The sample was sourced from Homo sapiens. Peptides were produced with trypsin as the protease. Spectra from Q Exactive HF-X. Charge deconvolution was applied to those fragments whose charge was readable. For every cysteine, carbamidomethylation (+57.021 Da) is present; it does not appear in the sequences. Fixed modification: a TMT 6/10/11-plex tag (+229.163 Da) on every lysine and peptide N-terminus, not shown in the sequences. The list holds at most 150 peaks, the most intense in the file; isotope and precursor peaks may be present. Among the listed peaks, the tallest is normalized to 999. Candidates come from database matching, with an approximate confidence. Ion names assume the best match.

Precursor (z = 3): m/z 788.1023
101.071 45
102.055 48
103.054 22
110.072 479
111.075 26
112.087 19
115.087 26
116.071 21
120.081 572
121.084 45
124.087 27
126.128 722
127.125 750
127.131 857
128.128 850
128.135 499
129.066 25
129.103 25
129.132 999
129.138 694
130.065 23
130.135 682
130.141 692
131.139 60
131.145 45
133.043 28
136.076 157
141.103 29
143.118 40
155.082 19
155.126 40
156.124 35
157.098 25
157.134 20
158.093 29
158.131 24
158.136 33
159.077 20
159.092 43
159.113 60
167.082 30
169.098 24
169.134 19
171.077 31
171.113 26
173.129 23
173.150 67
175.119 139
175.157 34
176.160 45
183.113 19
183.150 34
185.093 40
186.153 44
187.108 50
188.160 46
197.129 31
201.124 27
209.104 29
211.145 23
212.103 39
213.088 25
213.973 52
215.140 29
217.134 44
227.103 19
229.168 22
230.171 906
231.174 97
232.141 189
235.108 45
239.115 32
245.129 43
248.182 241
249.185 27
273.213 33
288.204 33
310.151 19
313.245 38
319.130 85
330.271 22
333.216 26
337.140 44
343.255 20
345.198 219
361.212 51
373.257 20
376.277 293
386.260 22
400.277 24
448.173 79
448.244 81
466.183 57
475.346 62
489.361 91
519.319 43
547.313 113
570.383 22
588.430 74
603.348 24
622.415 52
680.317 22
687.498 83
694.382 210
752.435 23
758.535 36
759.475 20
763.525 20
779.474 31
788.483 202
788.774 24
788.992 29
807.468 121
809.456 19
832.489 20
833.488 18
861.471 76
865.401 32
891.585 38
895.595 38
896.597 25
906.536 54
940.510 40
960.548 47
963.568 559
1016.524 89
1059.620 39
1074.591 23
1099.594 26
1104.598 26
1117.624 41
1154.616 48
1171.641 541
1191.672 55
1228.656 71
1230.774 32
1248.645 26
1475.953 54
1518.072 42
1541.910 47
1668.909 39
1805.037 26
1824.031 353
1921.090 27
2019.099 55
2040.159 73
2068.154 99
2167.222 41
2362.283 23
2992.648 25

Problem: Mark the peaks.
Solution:
- 112.087: imm(R-NH3)
- 120.081: imm(F)
- 121.084: imm(F) iso1
- 126.128: tag reporter
- 127.125: tag reporter
- 127.131: tag reporter
- 128.128: tag reporter
- 128.135: tag reporter
- 129.132: tag reporter
- 129.138: tag reporter
- 130.135: tag reporter
- 130.141: tag reporter
- 131.139: tag reporter
- 131.145: tag reporter
- 158.093: y1-NH3
- 175.119: y1
- 230.171: whole tag
- 231.174: whole tag iso1
- 232.141: y2
- 333.216: a1
- 361.212: b1
- 448.244: b2
- 519.319: a3
- 547.313: b3
- 694.382: b4
- 779.474: a5
- 807.468: b5
- 832.489: y6
- 833.488: y6 iso1
- 906.536: b6
- 960.548: y8
- 1074.591: y9
- 1154.616: y10-NH3
- 1171.641: y10
- 1191.672: b9

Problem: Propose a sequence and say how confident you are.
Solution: MSVFIVGIDPNGAAGKDGR
Est. probability: 99%